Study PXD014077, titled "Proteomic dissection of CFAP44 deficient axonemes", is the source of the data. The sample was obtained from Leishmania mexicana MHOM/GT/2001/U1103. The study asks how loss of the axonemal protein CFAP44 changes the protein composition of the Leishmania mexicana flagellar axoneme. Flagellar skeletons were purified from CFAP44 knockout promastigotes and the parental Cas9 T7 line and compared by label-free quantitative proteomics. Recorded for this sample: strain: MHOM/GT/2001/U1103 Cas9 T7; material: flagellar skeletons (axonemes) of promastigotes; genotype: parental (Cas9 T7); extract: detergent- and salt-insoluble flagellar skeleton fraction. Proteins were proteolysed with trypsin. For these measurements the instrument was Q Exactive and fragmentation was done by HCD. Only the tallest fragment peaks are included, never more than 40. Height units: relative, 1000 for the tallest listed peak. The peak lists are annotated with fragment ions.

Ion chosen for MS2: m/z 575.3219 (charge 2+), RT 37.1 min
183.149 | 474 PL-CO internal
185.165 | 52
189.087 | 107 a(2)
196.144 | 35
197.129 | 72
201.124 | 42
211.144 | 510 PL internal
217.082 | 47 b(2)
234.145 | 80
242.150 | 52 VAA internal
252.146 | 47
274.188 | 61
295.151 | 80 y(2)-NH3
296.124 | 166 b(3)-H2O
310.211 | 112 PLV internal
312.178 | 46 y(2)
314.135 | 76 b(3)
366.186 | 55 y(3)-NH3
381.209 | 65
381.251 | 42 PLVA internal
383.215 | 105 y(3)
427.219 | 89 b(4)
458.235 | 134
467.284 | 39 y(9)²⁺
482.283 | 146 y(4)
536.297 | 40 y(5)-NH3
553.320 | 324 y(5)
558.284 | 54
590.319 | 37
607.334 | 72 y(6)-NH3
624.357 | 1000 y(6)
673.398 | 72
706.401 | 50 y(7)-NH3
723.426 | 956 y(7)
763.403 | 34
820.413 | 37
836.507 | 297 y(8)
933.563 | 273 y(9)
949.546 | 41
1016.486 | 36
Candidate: DTPLVAAVAHR, 0.99
Modifications: none
Elemental formula: C50H84N16O15
Theoretical neutral mass: 1148.6302 Da
Matched intensity: 85%
Bond coverage: 8 of 10
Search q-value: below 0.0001
Source protein: Uncharacterized protein (LMXM_07_0220, E9AL32)
Protein positions: 406-416
Protein's organism: Leishmania mexicana
Precursor neutral mass: 1148.629 Da